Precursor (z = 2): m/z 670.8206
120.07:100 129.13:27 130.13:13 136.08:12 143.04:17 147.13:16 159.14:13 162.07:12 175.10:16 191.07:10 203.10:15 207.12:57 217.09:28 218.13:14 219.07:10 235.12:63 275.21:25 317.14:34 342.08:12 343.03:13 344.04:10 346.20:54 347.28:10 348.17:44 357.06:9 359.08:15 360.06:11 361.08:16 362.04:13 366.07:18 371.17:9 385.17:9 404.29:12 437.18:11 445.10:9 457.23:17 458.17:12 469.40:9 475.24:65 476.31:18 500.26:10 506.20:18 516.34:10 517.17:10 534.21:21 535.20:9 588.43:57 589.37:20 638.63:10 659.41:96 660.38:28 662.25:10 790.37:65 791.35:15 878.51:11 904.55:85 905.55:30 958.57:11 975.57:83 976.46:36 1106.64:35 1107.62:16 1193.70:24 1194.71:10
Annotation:
- 147.13: y1 +K
- 275.21: y3 +GA
- 346.20: y4 +A
- 475.24: y5 +E
- 588.43: y6 +I
- 659.41: y7 +A
- 790.37: y8 +M
- 904.55: y9 +N
- 975.57: y10 +A
- 1106.64: y11 +M
- 1193.70: y12 +S
- 235.12: b2 +FS
- 366.07: b3 +M
- 437.18: b4 +A
- 129.13: y1-H2O
- 457.23: y5-H2O
- 958.57: y10-NH3
- 217.09: b2-H2O
- 348.17: b3-H2O
- 534.21: b5-NH3
- 207.12: a2
- 476.31: y5 13C
- 535.20: b5-NH3 13C
- 589.37: y6 13C
- 660.38: y7 13C
- 791.35: y8 13C
- 905.55: y9 13C
- 976.46: y10 13C
- 1107.62: y11 13C
Candidate: FSMANMAIEAGAK
P(correct): 99%
Chemical formula: C57H93N15O18S2; Precursor mass error: +0.2 ppm; Matched intensity: 67%; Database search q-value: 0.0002; From protein: 3-isopropylmalate dehydratase large subunit (leuC, B8I4G0); Order taken from the database: G11-A12

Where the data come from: Experimental condition: organism: Ruminiclostridium cellulolyticum + Desulfovibrio vulgaris + Methanospirillum hungatei + Methanosaeta concilii; strain: H10 + Hildenborough + JF-1 + GP6; material: cells (quad-culture cell pellet); medium: modified VM medium with 10 g/L cellulose. The protein sample was treated with trypsin for digestion. Instrument and fragmentation method: LTQ Orbitrap Elite, HCD. MS2 resolution: low (0.5 m/z tolerance).